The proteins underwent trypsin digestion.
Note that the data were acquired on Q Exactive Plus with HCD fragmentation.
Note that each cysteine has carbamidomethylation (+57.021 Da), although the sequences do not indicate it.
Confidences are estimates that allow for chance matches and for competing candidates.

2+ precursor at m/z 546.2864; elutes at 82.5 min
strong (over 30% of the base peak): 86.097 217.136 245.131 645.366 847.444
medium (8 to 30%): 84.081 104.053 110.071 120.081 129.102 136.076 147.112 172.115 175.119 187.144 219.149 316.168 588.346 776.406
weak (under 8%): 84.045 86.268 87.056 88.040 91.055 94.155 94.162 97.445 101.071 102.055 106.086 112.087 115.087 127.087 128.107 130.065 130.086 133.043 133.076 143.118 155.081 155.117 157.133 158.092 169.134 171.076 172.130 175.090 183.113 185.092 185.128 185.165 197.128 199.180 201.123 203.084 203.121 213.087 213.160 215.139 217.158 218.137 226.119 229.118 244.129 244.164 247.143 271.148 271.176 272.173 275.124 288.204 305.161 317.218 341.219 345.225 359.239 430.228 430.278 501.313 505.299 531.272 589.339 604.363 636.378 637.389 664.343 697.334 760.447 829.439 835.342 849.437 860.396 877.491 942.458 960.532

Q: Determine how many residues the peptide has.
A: Number of residues: 11.

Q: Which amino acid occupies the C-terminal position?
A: R (arginine).

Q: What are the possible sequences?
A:
#1 MIAMGSAAALR: high

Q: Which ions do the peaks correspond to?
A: 175.12 y1 +R | 288.20 y2 +L | 359.24 y3 +A | 430.28 y4 +A | 501.31 y5 +A | 588.35 y6 +S | 645.37 y7 +G | 776.41 y8 +M | 847.44 y9 +A | 960.53 y10 +I | 245.13 b2 +MI | 316.17 b3 +A | 158.09 y1-NH3 | 271.18 y2-NH3 | 829.44 y9-H2O | 217.14 a2 | 157.13 int IA-CO | 175.09 int AM-CO | 185.13 int IA | 203.08 int AM | 86.10 immonium L/I | 104.05 immonium M | 112.09 immonium R-NH3